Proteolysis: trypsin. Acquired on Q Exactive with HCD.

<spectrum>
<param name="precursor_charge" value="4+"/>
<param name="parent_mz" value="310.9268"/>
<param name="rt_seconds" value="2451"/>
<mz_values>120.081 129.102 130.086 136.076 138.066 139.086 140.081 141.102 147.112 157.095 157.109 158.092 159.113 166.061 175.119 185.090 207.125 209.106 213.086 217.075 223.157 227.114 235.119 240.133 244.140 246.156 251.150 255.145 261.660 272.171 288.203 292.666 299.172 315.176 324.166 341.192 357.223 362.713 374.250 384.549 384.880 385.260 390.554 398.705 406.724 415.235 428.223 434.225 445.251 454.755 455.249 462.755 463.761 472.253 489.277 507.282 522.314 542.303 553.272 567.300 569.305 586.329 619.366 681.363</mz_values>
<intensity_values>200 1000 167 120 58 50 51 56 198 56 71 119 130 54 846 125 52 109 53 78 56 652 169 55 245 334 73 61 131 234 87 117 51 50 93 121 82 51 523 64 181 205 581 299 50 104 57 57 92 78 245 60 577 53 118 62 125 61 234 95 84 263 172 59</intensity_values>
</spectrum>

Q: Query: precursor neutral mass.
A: 1239.678 Da, found by subtracting 1.00728 from the m/z and multiplying the difference by 4.

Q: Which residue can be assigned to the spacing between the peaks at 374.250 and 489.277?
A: Gap 115.027: aspartate (D), residue mass 115.027.

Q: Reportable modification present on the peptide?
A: The answer is no.

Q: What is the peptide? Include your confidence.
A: ASRPSRPDKAR, 99%

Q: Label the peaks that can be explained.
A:
175.119: y1
390.554: y10 3+
463.761: y8 2+
374.250: y3
246.156: y2
586.329: y5
455.249: y8-NH3 2+
553.272: int PSRPD
341.192: int SRP
158.092: b3 2+
489.277: y4
415.235: y7 2+
569.305: y5-NH3
357.223: y3-NH3
454.755: y8-H2O 2+
157.109: y1-H2O
681.363: int PSRPDK
428.223: int SRPS
434.225: b8 2+
472.253: y4-NH3
362.713: y6-H2O 2+
315.176: b3
406.724: y7-NH3 2+

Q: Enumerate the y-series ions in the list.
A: y1, y2, y3, y4, y5, y7, y8 and y10.